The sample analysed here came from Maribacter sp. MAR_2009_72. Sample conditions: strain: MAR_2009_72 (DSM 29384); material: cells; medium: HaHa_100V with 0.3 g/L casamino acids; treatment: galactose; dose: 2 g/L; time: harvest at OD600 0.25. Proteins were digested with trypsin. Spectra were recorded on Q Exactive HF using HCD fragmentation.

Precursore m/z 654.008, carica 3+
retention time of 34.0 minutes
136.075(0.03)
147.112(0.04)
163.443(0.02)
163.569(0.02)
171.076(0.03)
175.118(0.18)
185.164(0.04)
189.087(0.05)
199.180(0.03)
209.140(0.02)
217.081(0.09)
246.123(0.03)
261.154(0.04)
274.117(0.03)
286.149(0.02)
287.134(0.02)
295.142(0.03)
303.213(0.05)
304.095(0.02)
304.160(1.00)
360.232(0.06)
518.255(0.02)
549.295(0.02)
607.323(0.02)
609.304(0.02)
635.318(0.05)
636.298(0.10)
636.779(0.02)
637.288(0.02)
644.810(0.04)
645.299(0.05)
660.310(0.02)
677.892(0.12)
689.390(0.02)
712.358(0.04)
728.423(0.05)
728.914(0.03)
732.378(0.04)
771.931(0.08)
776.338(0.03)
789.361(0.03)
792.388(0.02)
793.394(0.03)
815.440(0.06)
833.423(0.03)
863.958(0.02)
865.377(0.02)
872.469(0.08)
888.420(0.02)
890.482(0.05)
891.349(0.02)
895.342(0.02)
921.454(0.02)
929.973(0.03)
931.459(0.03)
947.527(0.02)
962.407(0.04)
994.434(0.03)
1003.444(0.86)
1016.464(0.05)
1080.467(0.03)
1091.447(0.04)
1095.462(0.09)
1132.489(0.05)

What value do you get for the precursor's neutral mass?
With 1.00728 as the proton mass, (m/z − 1.00728) × 3 = 1959.002 Da.

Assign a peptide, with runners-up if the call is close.
TDNSSTPVRAELTLDGRK
Posterior probability: 99%

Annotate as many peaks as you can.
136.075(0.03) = unassigned
147.112(0.04) = y(1)
163.443(0.02) = unassigned
163.569(0.02) = unassigned
171.076(0.03) = unassigned
175.118(0.18) = unassigned
185.164(0.04) = unassigned
189.087(0.05) = a(2)
199.180(0.03) = unassigned
209.140(0.02) = unassigned
217.081(0.09) = b(2)
246.123(0.03) = unassigned
261.154(0.04) = unassigned
274.117(0.03) = unassigned
286.149(0.02) = unassigned
287.134(0.02) = unassigned
295.142(0.03) = unassigned
303.213(0.05) = y(2)
304.095(0.02) = unassigned
304.160(1.00) = unassigned
360.232(0.06) = y(3)
518.255(0.02) = unassigned
549.295(0.02) = unassigned
607.323(0.02) = unassigned
609.304(0.02) = unassigned
635.318(0.05) = unassigned
636.298(0.10) = unassigned
636.779(0.02) = unassigned
637.288(0.02) = unassigned
644.810(0.04) = unassigned
645.299(0.05) = unassigned
660.310(0.02) = unassigned
677.892(0.12) = y(12)^2
689.390(0.02) = y(6)
712.358(0.04) = unassigned
728.423(0.05) = y(13)^2
728.914(0.03) = unassigned
732.378(0.04) = unassigned
771.931(0.08) = y(14)^2
776.338(0.03) = unassigned
789.361(0.03) = unassigned
792.388(0.02) = unassigned
793.394(0.03) = unassigned
815.440(0.06) = y(15)^2
833.423(0.03) = unassigned
863.958(0.02) = y(16)-17^2
865.377(0.02) = unassigned
872.469(0.08) = y(16)^2
888.420(0.02) = unassigned
890.482(0.05) = unassigned
891.349(0.02) = unassigned
895.342(0.02) = unassigned
921.454(0.02) = unassigned
929.973(0.03) = y(17)^2
931.459(0.03) = unassigned
947.527(0.02) = unassigned
962.407(0.04) = unassigned
994.434(0.03) = unassigned
1003.444(0.86) = unassigned
1016.464(0.05) = unassigned
1080.467(0.03) = unassigned
1091.447(0.04) = unassigned
1095.462(0.09) = unassigned
1132.489(0.05) = unassigned

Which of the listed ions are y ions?
y1, y2, y3, y6, y12, y13, y14, y15, y16 and y17.

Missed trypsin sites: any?
The sequence shows 2: after R9 and R17.

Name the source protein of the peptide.
Gliding motility-associated protein GldM (SAMN05192540_0620, A0A1H4JWF0, Maribacter dokdonensis), residues 257 to 274.